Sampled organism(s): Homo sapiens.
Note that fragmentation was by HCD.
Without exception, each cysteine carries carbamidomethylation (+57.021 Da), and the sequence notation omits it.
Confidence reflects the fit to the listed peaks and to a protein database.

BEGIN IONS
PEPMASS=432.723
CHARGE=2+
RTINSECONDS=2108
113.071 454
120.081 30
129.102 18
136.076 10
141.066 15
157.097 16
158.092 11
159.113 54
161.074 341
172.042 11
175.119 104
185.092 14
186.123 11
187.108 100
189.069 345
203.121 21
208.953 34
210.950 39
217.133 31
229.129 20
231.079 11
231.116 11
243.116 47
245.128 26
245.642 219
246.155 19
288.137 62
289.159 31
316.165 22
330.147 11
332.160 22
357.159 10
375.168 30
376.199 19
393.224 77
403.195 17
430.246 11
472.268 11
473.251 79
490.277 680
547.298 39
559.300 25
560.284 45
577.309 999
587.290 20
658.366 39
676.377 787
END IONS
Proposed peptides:
1) GMVSPFAR [very high, 99%]
Mods: none; Elemental formula: C38H61N11O10S; Calculated monoisotopic mass: 863.4324 Da; Bonds covered: 6 of 7; Taxon: Homo sapiens; Measured neutral mass: 863.431 Da; Residues whose order the peaks leave open: G1-M2
Interpreted peaks: 577.309 is y5, 676.377 is y6, 490.277 is y4, 189.069 is b2, 161.074 is a2, 245.642 is y4++, 175.119 is y1, 187.108 is int(VS), 473.251 is y4-NH3, 393.224 is y3, 288.137 is b3, 159.113 is int(VS-CO), 560.284 is y5-NH3, 658.366 is y6-H2O, 289.159 is y5++, 217.133 is int(PF-CO), 375.168 is b4, 120.081 is immonium F, 245.128 is int(PF), 559.300 is y5-H2O, 316.165 is int(PFA), 332.160 is int(SPF), 203.121 is int(MV-CO), 229.129 is y2-NH3, 246.155 is y2, 376.199 is y3-NH3, 403.195 is int(SPFA), 157.097 is int(SP-CO), 185.092 is int(SP), 472.268 is y4-H2O, 158.092 is y1-NH3, 231.116 is int(MV), 357.159 is b4-H2O